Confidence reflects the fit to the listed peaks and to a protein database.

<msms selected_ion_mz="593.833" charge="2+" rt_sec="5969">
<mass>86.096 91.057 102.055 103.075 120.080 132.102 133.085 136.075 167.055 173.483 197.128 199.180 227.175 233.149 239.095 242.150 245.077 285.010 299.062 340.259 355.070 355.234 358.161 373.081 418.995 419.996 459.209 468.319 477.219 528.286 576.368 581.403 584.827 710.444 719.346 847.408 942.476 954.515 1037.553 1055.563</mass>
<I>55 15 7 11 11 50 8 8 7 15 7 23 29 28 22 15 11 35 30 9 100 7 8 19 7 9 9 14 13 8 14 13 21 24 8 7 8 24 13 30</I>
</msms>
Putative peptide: LLLQLEDETL (confidence 99%)
Formula: C53H91N11O19
Intensity explained: 57%
Bond coverage: 7 of 9
Measured neutral mass: 1185.651 Da
Fragment ions: 132.102 = y1 +L, 233.149 = y2 +T, 477.219 = y4 +DE, 719.346 = y6 +LE, 847.408 = y7 +Q, 227.175 = b2 +LL, 340.259 = b3 +L, 468.319 = b4 +Q, 581.403 = b5 +L, 710.444 = b6 +E, 954.515 = b8 +DE, 1055.563 = b9 +T, 459.209 = y4-H2O, 942.476 = y8-H2O, 1037.553 = b9-H2O, 199.180 = a2, 584.827 = prec-H2O²⁺, 242.150 = int LQ, 245.077 = int ED, 355.234 = int LLQ, 358.161 = int LED, 86.096 = immonium L/I, 102.055 = immonium E

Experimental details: Sample from Homo sapiens. The sample: run type: fraction series; strain: SK-N-MC expressing HLA-A*02:01; material: cells; health: Ewing sarcoma; treatment: interferon gamma; dose: 100 IU/mL; time: 24 h; extract: HLA class I peptides (bb7.2 immunoprecipitation); fraction: 2. Note that the peptides were measured with no protease digestion. Run on Orbitrap Fusion, fragmented with HCD.